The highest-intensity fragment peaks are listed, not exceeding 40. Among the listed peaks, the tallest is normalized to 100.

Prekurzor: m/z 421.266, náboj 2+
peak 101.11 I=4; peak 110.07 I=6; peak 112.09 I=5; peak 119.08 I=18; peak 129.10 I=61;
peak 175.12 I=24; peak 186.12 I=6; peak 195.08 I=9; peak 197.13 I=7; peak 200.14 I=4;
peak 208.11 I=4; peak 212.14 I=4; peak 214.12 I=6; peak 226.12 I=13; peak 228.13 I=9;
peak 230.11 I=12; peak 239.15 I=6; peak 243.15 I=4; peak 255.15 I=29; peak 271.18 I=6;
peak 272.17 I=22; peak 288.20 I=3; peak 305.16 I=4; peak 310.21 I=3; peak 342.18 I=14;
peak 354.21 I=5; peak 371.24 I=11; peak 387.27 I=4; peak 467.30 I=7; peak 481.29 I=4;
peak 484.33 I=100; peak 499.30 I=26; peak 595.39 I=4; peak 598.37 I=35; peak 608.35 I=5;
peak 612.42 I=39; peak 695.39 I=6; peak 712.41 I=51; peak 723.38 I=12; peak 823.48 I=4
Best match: TQKPVLR
Match probability: 99%
Calculated monoisotopic mass: 840.5181 Da
Matched intensity: 37%
Bonds covered: 5 of 6
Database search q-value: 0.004
Protein match: Vitellogenin-6 (vit-6, P18948)
Termini: one end was not made by the enzyme
Residues the ladder does not order: T1-Q2
Fragment ions:
101.11,immonium K
175.12,y1
228.13,b4²⁺
230.11,b2
271.18,y2-NH3
288.20,y2
310.21,int PVL
354.21,int QKP
387.27,y3
467.30,y4-NH3
484.33,y4
595.39,y5-NH3
612.42,y5

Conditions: The sample material stems from Caenorhabditis elegans. Recorded for this sample: strain: syp-4::ha(ie29); gfp::cosa-1(meIs8); genotype: HA-tagged SYP-4, GFP-tagged COSA-1; material: meiotic nuclei from germline; time: young adult (48 hours after L1); medium: peptone-enriched nematode growth medium with E. coli OP50; treatment: bait: anti-HA antibody (SYP-4::HA); extract: anti-HA immunoprecipitation, in-gel digestion. The proteins underwent chymotrypsin digestion.